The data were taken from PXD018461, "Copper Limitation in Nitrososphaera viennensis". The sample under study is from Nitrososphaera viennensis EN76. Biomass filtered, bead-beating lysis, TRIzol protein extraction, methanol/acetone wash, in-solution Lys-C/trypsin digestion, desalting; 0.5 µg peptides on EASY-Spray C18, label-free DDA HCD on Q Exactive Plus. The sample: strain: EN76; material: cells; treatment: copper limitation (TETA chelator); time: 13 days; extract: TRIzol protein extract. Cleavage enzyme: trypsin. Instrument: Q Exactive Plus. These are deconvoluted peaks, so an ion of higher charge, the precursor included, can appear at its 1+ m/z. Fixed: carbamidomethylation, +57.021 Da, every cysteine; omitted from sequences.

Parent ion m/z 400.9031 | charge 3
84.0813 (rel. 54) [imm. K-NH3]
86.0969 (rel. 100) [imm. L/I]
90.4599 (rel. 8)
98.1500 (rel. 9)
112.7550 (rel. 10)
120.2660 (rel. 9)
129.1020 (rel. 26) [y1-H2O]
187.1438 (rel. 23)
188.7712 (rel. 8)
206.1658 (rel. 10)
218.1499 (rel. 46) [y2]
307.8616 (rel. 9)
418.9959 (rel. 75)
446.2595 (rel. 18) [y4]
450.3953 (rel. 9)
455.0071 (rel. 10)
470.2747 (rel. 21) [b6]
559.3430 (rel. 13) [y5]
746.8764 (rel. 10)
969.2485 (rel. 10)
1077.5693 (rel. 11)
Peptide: KAGVGGATILDAK
Est. probability: 0.90
Modifications: none | Formula: C52H93N15O17 | Monoisotopic mass: 1199.6874 Da | Precursor mass error: +0.1 ppm | Share of listed intensity explained: 57% | Bond coverage: 4 of 12 | Protein: Nitrogen regulatory protein P-II (NVIE_013340, A0A060HPU0) | Residues: 22-34 | Precursor neutral mass: 1199.687 Da | Order not fixed by the main ion series: K1-G6, A7-T8, L10-D11, A12-K13